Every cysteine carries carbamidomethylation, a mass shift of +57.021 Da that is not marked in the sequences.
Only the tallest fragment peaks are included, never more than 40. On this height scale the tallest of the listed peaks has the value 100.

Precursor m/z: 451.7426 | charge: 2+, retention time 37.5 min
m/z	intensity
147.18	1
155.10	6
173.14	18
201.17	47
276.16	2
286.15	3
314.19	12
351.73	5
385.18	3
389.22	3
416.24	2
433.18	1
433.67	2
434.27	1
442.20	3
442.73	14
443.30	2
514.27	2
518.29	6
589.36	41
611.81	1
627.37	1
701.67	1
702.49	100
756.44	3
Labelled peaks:
147.18: y1
173.14: a2
201.17: b2
276.16: y2
314.19: b3
351.73: y6 2+
385.18: b4
389.22: y3
416.24: y7 2+
442.73: p-H2O 2+
514.27: b5
518.29: y4
589.36: y5
627.37: b6
702.49: y6
756.44: b7
Peptide: AEIAEIEK
Certainty: 99%
Other contenders: nothing close
Modifications: none | Calculated monoisotopic mass: 901.4757 Da | Mass error: -5.6 ppm | Bond coverage: 7 of 7 | From protein: Glycine cleavage system P protein (AB1Y20_017002, A0AB34I7M3) | Protein's organism: Prymnesium parvum | Observed mass: 901.471 Da | Order not fixed by the main ion series: none

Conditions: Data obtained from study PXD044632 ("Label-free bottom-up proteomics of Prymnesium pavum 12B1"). Sampled organism(s): Prymnesium parvum. The sample: strain: 12B1; material: lyophilized cell pellet; extract: tryptic peptides (urea/SDS lysate). The protease used was trypsin. Instrument and fragmentation method: Orbitrap Fusion, CID. Fragment m/z values are accurate only to about 0.5.